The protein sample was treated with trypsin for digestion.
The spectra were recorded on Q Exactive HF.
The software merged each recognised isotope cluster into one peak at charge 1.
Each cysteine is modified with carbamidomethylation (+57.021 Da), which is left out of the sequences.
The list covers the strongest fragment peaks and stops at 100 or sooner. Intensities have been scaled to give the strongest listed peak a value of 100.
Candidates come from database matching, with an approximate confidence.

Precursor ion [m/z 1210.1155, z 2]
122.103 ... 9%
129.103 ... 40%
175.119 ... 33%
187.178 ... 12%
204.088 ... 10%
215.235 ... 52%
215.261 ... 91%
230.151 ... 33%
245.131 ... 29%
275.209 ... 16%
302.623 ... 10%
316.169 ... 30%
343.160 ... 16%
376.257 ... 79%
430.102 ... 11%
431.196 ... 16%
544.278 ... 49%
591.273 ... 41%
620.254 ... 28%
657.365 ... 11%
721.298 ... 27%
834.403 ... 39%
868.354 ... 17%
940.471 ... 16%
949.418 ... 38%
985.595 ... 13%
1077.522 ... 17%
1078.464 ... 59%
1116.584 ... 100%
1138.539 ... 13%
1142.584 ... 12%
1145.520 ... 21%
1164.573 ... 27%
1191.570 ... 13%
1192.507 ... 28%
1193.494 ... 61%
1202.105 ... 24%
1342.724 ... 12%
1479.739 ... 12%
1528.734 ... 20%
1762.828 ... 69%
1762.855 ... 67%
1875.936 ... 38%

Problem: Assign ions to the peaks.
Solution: 129.103 = y1-H2O, 245.131 = b2, 275.209 = y2, 316.169 = b3, 376.257 = y3, 431.196 = int MALD, 544.278 = b5, 657.365 = b6, 940.471 = y8, 1077.522 = y9, 1142.584 = b11, 1164.573 = y10, 1479.739 = b14, 1528.734 = y14, 1762.855 = y16, 1875.936 = y17

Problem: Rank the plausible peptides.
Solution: IMALDLPHGGHLSHGYQTDTKK [98%]

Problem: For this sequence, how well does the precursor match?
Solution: The theoretical m/z is 1210.1130, which gives an error of +2.1 ppm.

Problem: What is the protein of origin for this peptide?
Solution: Serine hydroxymethyltransferase (LOC100843106, I1GNI8), residues 163 to 184.

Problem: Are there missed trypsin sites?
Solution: 1 left uncut: after K21.

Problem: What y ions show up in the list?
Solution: y2, y3, y8, y9, y10, y14, y16 and y17.